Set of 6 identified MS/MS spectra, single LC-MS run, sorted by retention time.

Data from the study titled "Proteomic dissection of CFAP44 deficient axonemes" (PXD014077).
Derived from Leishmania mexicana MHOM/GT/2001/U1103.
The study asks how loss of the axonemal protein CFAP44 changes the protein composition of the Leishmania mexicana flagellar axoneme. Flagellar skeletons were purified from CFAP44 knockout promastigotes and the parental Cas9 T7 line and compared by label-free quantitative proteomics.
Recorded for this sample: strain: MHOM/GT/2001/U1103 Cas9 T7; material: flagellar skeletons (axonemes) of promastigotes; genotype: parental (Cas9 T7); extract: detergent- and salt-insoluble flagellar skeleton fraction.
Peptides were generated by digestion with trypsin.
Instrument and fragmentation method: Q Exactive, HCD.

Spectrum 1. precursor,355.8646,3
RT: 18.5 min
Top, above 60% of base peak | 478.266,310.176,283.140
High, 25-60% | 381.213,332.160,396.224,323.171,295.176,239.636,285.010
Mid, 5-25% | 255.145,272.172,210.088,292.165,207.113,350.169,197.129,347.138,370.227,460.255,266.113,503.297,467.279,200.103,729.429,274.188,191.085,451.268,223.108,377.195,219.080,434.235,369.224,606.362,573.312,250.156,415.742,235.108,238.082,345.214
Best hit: M[Oxidation]AQLKPAYK
Match probability: 99%
Not ruled out: none close
Bonds covered: 6 of 8 | Order taken from the database: M1-A2, Y8-K9
Matched peaks: y2 310.18, y3 381.21, y4 478.27, y4++ 239.64, y5 606.36, b2 219.08, b3 347.14, y2-H2O 292.17, y4-H2O 460.26, y7-NH3++ 415.74, b3-CH4SO 283.14, b4-CH4SO 396.22, a2 191.09, int AQ 200.10, int AY-CO 207.11, int AY 235.11, int PAY 332.16

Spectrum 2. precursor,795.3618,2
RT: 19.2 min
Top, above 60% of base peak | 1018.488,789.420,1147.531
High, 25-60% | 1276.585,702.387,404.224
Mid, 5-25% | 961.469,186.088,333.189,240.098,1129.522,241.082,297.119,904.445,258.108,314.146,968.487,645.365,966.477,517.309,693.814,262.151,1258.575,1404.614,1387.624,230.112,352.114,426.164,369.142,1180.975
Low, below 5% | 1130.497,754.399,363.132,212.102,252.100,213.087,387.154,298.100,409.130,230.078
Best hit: GQQEEGGDSGGALAASR
Match probability: 99%
Not ruled out: none close
Bonds covered: 13 of 16 | Order taken from the database: G1-Q2, G11-A12, S16-R17
Matched peaks: y2 262.15, y3 333.19, y4 404.22, y5 517.31, y7 645.37, y8 702.39, y9 789.42, y10 904.45, y11 961.47, y12 1018.49, y13 1147.53, y14 1276.59, b2 186.09, b3 314.15, y13-H2O 1129.52, y13-NH3 1130.50, y14-H2O 1258.58, y15-NH3 1387.62, y15-H2O++ 693.81, b3-NH3 297.12, b4-NH3 426.16, int AAS-H2O 212.10, int GGD 230.08, int AAS 230.11, int QE-H2O 240.10, int QE 258.11, int QEE-H2O 369.14, int QEE 387.15

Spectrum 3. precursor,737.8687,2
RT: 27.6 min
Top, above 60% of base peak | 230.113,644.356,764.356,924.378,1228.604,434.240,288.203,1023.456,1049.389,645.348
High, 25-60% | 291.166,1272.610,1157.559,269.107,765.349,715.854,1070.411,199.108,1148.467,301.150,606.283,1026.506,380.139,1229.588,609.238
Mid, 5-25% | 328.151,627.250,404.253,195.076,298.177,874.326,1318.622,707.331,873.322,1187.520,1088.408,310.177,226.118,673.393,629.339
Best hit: TQAMNERPQMLR
Match probability: 90%
Not ruled out: none close
Bonds covered: 4 of 11 | Order taken from the database: T1-Q2, M4-R7, P8-M10, L11-R12
Matched peaks: y2 288.20, y5 644.36, b2 230.11, b3 301.15, b10 1187.52, y8-NH3 1026.51, y9-NH3 1157.56, y10-NH3 1228.60
Probable co-eluting peptide: HMEQTMDNTVVC[Carbamidomethyl]GTGDTSAR [z=3] - b2 269.11, y6 606.28, b5 627.25, y7 707.33, y8 764.36, b7 873.32, y9 924.38, y10 1023.46, b9 1088.41

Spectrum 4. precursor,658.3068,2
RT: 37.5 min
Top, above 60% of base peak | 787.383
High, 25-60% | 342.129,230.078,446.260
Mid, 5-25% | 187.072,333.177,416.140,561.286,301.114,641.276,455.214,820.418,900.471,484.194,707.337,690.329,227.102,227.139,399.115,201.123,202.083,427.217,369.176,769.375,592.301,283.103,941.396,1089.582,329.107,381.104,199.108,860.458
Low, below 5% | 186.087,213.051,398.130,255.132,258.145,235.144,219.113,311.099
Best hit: DANDLPEDLGEK
Match probability: 99%
Not ruled out: none close
Bonds covered: 8 of 11 | Order taken from the database: D1-A2, G10-K12
Matched peaks: y3 333.18, y4 446.26, y5 561.29, y6 690.33, y7 787.38, y8 900.47, b2 187.07, b3 301.11, b4 416.14, y2-H2O 258.15, y7-H2O 769.38, b3-H2O 283.10, b4-H2O 398.13, b4-NH3 399.12, int AN 186.09, int PE-CO 199.11, int ND-CO 202.08, int PE 227.10, int ND 230.08, int PED 342.13, int DLPE 455.21, int PEDLGE 641.28

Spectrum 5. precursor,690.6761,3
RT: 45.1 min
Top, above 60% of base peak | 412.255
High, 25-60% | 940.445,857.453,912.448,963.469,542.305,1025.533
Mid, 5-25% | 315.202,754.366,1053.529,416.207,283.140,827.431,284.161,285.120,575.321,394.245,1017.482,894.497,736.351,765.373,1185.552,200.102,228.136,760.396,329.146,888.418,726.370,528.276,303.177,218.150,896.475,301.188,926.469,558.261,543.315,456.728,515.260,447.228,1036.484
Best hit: VC[Carbamidomethyl]RPPGSWIC[Carbamidomethyl]PGQYPPAK
Match probability: 99%
Not ruled out: none close
Bonds covered: 10 of 17 | Order taken from the database: V1-R3, P4-S7, G12-Q13, A17-K18
Matched peaks: y2 218.15, y3 315.20, y4 412.26, y5 575.32, y7 760.40, y8 857.45, y9 1017.48, b3 416.21, b7 754.37, b8 940.45, b9 1053.53, y4-H2O 394.25, b7-H2O 736.35, a7 726.37, a8 912.45, a9 1025.53, int PGQ 283.14

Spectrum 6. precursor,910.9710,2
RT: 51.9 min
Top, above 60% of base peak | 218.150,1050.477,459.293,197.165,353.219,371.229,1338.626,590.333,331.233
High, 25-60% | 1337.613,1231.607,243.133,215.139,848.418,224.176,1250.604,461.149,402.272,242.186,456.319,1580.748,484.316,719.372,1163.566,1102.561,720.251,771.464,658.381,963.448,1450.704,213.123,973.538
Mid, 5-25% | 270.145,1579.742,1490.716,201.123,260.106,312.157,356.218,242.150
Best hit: KLELSSISDEEMGALAK
Match probability: 99%
Not ruled out: none close
Bonds covered: 14 of 16 | Order taken from the database: K1-L2, A16-K17
Matched peaks: y2 218.15, y3 331.23, y4 402.27, y5 459.29, y6 590.33, y7 719.37, y8 848.42, y9 963.45, y10 1050.48, y11 1163.57, y12 1250.60, y13 1337.61, y14 1450.70, y15 1579.74, b2 242.19, b3 371.23, b4 484.32, b6 658.38, b7 771.46, b9 973.54, b10 1102.56, b11 1231.61, b14 1490.72, y2-NH3 201.12, b2-H2O 224.18, b3-H2O 353.22, a4 456.32, int LE-CO 215.14, int GAL 242.15, int LE 243.13, int MGA 260.11, int LEL 356.22, int SDEE 461.15, y13 iso1 1338.63, y15 iso1 1580.75